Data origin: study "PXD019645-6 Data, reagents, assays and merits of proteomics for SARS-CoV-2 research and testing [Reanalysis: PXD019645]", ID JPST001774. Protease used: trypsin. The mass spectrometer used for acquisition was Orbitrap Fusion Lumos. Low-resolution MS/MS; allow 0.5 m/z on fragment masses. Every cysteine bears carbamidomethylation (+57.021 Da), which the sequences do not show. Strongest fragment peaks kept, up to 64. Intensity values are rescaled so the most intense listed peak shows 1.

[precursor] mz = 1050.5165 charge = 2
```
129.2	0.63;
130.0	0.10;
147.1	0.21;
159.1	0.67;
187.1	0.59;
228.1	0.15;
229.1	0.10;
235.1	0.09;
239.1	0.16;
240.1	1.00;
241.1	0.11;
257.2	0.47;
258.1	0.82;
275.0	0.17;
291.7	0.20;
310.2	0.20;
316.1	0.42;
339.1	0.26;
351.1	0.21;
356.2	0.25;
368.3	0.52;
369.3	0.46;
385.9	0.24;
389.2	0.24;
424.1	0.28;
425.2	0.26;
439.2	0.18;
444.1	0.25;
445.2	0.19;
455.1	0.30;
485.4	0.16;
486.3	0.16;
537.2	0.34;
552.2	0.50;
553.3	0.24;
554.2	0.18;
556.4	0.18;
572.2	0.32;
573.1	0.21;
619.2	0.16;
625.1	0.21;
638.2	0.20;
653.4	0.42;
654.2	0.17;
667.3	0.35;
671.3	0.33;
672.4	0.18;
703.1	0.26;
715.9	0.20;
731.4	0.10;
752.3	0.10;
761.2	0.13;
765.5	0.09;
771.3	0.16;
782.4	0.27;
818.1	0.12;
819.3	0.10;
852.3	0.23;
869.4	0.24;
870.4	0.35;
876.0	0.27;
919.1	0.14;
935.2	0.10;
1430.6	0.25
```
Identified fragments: y1 +K at 147.1; y2 +Y at 310.2; y3 +N at 424.1; y4 +K at 552.2; y5 +D at 667.3; y6 +D at 782.4; y7 +S at 869.4; b2 +SV at 187.1; b3 +E at 316.1; b4 +Q at 444.1; b5 +Q at 572.2; b6 +V at 671.3; y7-NH3 at 852.3; b7-H2O at 752.3; a2 at 159.1; y4 isotope at 553.3; b6 isotope at 672.4
Rank 1: SVEQQVVGFSGLSDDKNYK (confident)
Molecular formula: C91H142N24O33
Error: +0.6 ppm
Share of listed intensity explained: 31%
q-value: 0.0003
Measured neutral mass: 2099.018 Da
Stretches of unproven order: S1-V2, V7-L12